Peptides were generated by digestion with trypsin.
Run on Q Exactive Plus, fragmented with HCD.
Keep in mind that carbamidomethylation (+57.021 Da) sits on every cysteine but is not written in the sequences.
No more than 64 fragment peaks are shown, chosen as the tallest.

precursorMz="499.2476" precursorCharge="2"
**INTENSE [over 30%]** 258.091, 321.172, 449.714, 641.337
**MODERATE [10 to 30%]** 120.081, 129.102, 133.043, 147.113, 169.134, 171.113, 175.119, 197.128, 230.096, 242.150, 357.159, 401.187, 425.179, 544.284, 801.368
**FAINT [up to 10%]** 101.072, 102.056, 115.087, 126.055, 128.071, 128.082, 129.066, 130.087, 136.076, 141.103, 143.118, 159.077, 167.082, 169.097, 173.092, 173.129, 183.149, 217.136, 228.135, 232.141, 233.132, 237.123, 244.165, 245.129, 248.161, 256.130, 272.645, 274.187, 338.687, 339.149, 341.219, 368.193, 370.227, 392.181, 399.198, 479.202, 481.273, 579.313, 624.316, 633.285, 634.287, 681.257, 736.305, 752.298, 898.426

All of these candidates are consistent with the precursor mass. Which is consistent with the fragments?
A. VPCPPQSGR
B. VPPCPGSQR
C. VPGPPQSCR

A (VPCPPQSGR).

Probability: 0.99
Peaks accounted for: 641.337 y6, 258.091 int(PC), 449.714 y8²⁺, 321.172 y6²⁺, 801.368 y7, 230.096 int(PC-CO), 169.134 a2, 544.284 y5, 197.128 b2, 175.119 y1, 357.159 b3, 401.187 y7²⁺, 133.043 C(cam) immonium, 272.645 y5²⁺, 898.426 y8, 392.181 y7-H2O²⁺, 339.149 b3-H2O, 232.141 y2, 101.072 Q immonium, 624.316 y6-NH3